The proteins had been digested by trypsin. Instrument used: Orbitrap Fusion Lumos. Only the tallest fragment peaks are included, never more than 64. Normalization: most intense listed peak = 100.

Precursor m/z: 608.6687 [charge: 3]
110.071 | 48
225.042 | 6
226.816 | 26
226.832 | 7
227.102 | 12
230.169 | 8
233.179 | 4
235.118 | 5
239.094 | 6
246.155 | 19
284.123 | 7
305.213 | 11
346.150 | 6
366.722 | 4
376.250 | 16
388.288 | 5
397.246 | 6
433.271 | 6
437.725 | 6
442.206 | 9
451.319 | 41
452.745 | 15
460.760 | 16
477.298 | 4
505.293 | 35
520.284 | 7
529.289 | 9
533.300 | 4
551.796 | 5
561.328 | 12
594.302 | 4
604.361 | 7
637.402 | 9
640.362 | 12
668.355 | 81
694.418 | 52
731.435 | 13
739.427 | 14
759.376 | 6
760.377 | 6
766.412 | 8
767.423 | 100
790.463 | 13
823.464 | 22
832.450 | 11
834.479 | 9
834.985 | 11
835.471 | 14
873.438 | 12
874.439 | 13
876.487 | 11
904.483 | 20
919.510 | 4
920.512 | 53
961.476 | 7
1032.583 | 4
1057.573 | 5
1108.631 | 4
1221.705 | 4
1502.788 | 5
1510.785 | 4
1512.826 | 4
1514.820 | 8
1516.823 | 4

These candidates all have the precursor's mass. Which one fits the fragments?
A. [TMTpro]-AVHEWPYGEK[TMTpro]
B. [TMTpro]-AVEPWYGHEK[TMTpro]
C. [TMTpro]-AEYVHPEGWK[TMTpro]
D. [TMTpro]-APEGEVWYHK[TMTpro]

Candidate C. How many b and y ions does each candidate match? 3 for A, 3 for B, 15 for C and 2 for D.

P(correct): 99%
Labelled peaks: {"767.423": "b4", "668.355": "b3", "920.512": "y5", "694.418": "y3", "110.071": "imm. H", "451.319": "y1", "505.293": "b2", "823.464": "y4", "904.483": "b5", "376.250": "b1", "460.760": "y5²⁺", "452.745": "b5²⁺", "739.427": "a4", "227.102": "int. PE", "640.362": "a3", "305.213": "tag ion", "876.487": "a5", "637.402": "y2", "529.289": "y6²⁺", "284.123": "int. PEG", "520.284": "y6-H2O²⁺", "235.118": "int. HP", "1057.573": "y6", "594.302": "b8²⁺", "477.298": "a2"}
Probable second peptide in the scan: [TMTpro]-AEVISIDK[TMTpro]DAR (3+, m/z 609.03): y2 246.155, b3 604.361, b7 1032.583, y7 1108.631, y8 1221.705